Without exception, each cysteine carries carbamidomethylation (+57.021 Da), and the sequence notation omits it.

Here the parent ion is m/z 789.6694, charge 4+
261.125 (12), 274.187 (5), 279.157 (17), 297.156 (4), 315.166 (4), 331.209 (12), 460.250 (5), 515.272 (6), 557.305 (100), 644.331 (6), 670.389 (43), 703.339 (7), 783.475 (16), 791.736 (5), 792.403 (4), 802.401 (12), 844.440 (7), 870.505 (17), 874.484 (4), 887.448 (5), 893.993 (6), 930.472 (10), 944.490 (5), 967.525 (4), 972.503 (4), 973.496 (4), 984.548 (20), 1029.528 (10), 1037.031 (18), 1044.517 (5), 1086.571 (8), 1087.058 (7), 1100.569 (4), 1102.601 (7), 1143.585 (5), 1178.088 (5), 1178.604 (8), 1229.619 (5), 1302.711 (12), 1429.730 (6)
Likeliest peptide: KQSGSNTVQVAESIKESLGEVNSLLPEGVR
How sure: 99%
Modifications: none
Elemental formula: C133H227N39O49
Calculated mass: 3154.6470 Da
Precursor error: +0.5 ppm
Order not shown by the fragments: K1-T7, S13-I14, K15-S17, L18-G19, V29-R30
Peak annotations: 274.187 = y2, 331.209 = y3, 460.250 = y4, 557.305 = y5, 279.157 = y5^2, 670.389 = y6, 783.475 = y7, 870.505 = y8, 984.548 = y9, 703.339 = b7, 802.401 = b8, 930.472 = b9, 1029.528 = b10, 515.272 = b10^2, 1100.569 = b11, 1229.619 = b12, 1429.730 = b14, 887.448 = b17^2, 972.503 = b19^2, 1037.031 = b20^2, 1086.571 = b21^2, 1143.585 = b22^2, 791.736 = b23^3, 967.525 = y9-NH3, 1178.088 = b23-H2O^2, 1178.604 = b23-NH3^2, 297.156 = internal NTV-H2O, 315.166 = internal NTV

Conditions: The biological source of the sample is Myxococcus xanthus DK 1622. Sample conditions: strain: DK1622 derivative. The protein sample was treated with trypsin for digestion. Spectra were acquired on Q Exactive.